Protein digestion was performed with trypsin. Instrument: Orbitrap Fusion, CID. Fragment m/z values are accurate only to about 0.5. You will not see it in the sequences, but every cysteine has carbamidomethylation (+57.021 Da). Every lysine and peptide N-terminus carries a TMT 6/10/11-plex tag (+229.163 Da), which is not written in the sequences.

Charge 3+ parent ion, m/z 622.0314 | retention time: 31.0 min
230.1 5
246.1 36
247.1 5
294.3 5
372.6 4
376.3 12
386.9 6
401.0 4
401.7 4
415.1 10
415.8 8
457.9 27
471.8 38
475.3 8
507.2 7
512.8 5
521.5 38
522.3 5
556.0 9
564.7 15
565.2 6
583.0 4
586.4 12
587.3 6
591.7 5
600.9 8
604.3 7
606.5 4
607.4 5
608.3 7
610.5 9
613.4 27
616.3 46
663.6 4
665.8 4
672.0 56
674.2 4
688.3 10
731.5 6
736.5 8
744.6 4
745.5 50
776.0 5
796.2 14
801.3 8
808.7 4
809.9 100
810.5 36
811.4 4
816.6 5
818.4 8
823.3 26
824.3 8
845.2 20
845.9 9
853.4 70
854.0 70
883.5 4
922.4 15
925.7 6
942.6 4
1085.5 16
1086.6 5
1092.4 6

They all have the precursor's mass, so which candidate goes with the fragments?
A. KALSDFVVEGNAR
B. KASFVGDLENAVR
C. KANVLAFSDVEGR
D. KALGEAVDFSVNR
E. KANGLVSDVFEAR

Choice E (KANGLVSDVFEAR). A count of matched b and y ions gives 9 for A, 8 for B, 7 for C, 7 for D and 19 for E.

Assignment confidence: high
Fragment ions:
246.1 y2
294.3 b1²⁺
386.9 b3²⁺
415.1 b4²⁺
471.8 b5²⁺
521.5 b6²⁺
556.0 b7-H2O²⁺
564.7 b7²⁺
613.4 b8-H2O²⁺
616.3 precursor-H2O³⁺
672.0 b9²⁺
744.6 a3
745.5 b10²⁺
809.9 b11²⁺
823.3 y7
824.3 y7 iso1
845.9 b12²⁺
922.4 y8
942.6 b5
1092.4 y10